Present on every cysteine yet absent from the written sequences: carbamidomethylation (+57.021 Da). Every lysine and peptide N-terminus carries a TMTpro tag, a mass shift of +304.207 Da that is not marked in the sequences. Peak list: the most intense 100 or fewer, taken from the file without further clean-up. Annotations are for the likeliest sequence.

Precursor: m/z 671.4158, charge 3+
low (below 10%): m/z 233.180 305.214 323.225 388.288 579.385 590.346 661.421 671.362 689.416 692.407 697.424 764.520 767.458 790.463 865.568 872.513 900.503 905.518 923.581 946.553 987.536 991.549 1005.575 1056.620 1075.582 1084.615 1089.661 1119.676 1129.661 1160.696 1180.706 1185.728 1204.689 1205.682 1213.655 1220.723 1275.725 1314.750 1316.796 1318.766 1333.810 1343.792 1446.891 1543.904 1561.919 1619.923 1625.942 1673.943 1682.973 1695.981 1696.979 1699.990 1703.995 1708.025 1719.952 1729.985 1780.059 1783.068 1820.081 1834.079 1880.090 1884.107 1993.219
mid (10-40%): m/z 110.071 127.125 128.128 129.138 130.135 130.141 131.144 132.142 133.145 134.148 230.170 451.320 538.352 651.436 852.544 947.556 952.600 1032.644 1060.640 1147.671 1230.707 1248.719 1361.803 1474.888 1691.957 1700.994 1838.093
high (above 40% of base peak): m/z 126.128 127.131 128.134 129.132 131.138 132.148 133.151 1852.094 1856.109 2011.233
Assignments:
y(1) +K	451.320
y(2) +S	538.352
y(3) +L	651.436
y(4) +L	764.520
y(5) +T	865.568
y(6) +S	952.600
y(7) +H	1089.661
y(8) +A	1160.696
y(9) +D	1275.725
b(2) +KD	852.544
b(3) +A	923.581
b(4) +H	1060.640
b(5) +S	1147.671
b(6) +T	1248.719
b(7) +L	1361.803
b(8) +L	1474.888
b(9) +S	1561.919
b(5)-H2O	1129.661
b(6)-H2O	1230.707
b(7)-H2O	1343.792
b(9)-H2O	1543.904
a(4)	1032.644
a(5)	1119.676
a(6)	1220.723
a(7)	1333.810
a(8)	1446.891
immonium H	110.071
whole tag	305.214
tag reporter	126.128
tag reporter	127.125
tag reporter	127.131
tag reporter	128.128
tag reporter	128.134
tag reporter	129.132
tag reporter	129.138
tag reporter	130.135
tag reporter	130.141
tag reporter	131.138
tag reporter	131.144
tag reporter	132.142
tag reporter	132.148
tag reporter	133.145
tag reporter	133.151
tag reporter	134.148
Ranking:
1. KDAHSTLLSK (0.99)
PTMs: only the fixed ones | Formula: C71[13C]21H157N17[15N]6O25 | Precursor mass error: +0.4 ppm | Observed mass: 2011.226 Da

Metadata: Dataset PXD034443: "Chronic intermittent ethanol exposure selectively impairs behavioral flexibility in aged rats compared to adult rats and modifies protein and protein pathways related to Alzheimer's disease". Origin (species): Rattus norvegicus. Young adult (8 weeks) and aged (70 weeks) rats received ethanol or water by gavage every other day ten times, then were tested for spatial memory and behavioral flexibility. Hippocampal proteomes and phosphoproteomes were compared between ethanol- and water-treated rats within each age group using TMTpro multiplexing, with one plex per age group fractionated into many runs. Recorded for this sample: material: hippocampus; time: young adult (8 weeks old at start); tmt mix: ethanol gavage and water gavage rats; fraction: 14. Protein digestion was performed with trypsin. Spectrometer: Q Exactive HF.